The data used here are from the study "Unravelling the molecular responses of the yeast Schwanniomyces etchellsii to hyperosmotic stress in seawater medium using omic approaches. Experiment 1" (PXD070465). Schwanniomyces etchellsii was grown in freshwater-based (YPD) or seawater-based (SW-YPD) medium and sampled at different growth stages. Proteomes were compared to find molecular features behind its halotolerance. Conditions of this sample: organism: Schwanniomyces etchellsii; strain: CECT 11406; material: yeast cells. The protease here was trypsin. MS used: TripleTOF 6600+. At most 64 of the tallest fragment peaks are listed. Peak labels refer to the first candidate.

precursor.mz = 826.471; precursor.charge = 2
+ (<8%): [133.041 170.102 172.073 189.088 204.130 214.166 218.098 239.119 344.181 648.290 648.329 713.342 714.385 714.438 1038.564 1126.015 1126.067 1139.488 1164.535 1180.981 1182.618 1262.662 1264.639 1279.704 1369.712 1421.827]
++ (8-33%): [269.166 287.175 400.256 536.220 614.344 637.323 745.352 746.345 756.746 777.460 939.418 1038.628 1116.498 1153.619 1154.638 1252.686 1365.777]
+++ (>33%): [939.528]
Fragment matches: 939.528 [y(9)] | 1153.619 [y(11) +DV] | 1252.686 [y(12) +V] | 1365.777 [y(13) +I] | 287.175 [b(3) +TGK] | 400.256 [b(4) +I] | 614.344 [b(6) +VD] | 269.166 [b(3)-H2O]
Leading candidate: TGKIVDVPTGPELLGR (probable, 90%)
Modified residues: none
Monoisotopic mass: 1650.9305 Da
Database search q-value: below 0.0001
Residues whose order the peaks leave open: T1-K3, P8-R16